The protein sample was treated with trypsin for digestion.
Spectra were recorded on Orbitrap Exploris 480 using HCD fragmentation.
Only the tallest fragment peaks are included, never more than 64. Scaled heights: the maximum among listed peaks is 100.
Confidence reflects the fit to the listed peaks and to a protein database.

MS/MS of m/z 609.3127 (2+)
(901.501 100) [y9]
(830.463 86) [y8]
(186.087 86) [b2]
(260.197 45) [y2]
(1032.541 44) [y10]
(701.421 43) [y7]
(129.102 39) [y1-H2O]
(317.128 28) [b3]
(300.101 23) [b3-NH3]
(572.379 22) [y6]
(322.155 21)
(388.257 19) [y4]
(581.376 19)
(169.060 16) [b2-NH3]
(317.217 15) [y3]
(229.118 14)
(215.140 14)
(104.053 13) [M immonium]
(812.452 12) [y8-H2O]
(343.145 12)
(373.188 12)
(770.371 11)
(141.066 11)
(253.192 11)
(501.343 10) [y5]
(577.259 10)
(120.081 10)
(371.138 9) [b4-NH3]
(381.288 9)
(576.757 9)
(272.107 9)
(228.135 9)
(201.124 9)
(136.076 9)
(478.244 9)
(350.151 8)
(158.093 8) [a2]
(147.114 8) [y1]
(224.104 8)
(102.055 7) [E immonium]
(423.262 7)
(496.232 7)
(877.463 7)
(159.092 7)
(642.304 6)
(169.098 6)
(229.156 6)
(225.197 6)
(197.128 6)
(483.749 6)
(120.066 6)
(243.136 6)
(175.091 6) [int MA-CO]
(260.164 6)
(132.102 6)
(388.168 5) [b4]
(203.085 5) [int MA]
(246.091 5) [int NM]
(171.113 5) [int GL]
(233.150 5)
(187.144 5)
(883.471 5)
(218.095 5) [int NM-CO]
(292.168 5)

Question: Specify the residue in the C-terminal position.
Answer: K, that is, lysine.

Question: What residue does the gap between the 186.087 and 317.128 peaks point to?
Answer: Observed difference: 131.041. Matching residue: methionine (M). Residue mass: 131.040.

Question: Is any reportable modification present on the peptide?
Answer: No, none.

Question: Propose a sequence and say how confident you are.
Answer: ANMAEEALAGLK, probability 0.99

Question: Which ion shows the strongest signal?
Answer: The ion at m/z 901.501 is y9, corresponding to the last 9 residues (AEEALAGLK), charge 1+.